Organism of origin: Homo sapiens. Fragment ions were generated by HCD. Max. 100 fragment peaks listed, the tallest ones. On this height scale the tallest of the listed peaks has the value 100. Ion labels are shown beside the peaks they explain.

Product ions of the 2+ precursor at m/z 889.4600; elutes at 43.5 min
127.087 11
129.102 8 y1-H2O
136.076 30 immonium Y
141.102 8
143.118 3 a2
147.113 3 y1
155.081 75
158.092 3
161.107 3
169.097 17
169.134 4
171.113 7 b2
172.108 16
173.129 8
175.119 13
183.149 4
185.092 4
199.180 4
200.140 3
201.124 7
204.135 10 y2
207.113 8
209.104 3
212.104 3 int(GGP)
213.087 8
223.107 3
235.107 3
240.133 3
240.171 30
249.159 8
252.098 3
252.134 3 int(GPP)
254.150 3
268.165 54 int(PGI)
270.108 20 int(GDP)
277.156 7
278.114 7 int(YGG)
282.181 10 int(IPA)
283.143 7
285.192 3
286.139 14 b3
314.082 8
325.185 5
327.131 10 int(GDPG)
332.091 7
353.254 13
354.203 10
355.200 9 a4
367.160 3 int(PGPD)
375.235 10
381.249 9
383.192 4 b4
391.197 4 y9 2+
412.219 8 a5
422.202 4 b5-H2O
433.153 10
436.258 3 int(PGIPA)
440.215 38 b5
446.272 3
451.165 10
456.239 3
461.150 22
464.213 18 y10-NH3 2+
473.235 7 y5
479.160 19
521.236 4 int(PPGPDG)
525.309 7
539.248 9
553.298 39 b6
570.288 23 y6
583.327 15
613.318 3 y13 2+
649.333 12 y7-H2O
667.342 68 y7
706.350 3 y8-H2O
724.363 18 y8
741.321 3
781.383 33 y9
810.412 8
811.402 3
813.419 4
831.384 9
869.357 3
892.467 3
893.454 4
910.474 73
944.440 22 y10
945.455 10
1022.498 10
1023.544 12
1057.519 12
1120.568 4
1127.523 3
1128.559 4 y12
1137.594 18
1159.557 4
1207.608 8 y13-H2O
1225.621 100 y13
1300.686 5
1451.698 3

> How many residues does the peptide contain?
The peptide has 19 residues.

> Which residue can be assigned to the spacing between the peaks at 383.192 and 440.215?
The residue mass of glycine (G) is 57.021, which matches the gap of 57.023.

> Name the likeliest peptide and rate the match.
{"IGDPGIPALYGGPPGPDGK": 0.99}

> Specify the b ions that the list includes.
b2, b3, b4, b5 and b6.